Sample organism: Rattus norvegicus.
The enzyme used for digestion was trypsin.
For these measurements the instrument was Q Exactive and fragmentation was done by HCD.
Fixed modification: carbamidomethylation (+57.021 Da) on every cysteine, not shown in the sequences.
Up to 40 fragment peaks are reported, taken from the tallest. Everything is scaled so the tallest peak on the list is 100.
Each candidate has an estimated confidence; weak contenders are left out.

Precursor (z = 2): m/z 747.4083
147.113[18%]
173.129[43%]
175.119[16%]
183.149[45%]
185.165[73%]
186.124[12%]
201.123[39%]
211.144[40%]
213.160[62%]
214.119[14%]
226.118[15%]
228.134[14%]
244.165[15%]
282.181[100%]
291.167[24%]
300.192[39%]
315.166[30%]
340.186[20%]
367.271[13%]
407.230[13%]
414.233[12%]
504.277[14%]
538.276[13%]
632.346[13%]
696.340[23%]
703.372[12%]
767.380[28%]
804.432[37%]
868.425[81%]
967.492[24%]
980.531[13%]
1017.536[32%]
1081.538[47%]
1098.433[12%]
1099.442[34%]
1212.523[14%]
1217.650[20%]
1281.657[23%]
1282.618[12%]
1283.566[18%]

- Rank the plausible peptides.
  VLSINVTASAMM(ox)IK [95%]; alternatively VLSINVTASAM(ox)MIK [5%]

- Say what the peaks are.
  y(1) (147.11); int LS-CO (173.13); a(2) (185.17); int NV-CO (186.12); int LS (201.12); b(2) (213.16); int NV (214.12); int IN (228.13); b(3)-H2O (282.18); b(3) (300.19); int SIN (315.17); y(3) (407.23); int SINV (414.23); y(4) (538.28); y(6)-CH4SO (632.35); y(6) (696.34); y(7) (767.38); y(8)-CH4SO (804.43); y(8) (868.43); y(9) (967.49); y(10)-CH4SO (1017.54); y(10) (1081.54); y(12)-CH4SO (1217.65); y(12) (1281.66)

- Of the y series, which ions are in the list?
  y1, y3, y4, y6, y7, y8, y9, y10 and y12.

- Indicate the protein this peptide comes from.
  Dehydrogenase/reductase SDR family member 4 (Dhrs4, Q8VID1), residues 138 to 151.